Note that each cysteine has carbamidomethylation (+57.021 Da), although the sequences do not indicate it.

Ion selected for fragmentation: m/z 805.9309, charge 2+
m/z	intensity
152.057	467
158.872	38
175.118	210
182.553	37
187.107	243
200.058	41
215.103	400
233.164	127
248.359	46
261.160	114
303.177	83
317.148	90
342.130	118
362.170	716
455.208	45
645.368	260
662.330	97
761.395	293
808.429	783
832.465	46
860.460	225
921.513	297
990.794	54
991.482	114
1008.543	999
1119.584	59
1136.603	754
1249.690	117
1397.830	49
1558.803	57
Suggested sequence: DVFLQSLYTQLQR, secure
Modified residues: none; Calculated monoisotopic mass: 1609.8464 Da; Precursor mass error: +0.5 ppm; Share of listed intensity explained: 74%; Backbone bonds with an ion: 9 of 12; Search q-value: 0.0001; Protein match: Mediator of RNA polymerase II transcription subunit 12 (dpy-22, Q20497)
Matched peaks:
175.118,y1
187.107,a2
215.103,b2
233.164,FL-CO internal
261.160,FL internal
303.177,y2
362.170,b3
645.368,y5
808.429,y6
921.513,y7
1008.543,y8
1119.584,y9-NH3
1136.603,y9
1249.690,y10

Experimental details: The sample material stems from Caenorhabditis elegans. Experimental condition: material: whole worm lysate, RNA bait pulldown; time: gravid adult; medium: NGM plates with E. coli HB101. The peptides result from digestion with trypsin. Acquisition instrument: Q Exactive. The software merged each recognised isotope cluster into one peak at charge 1.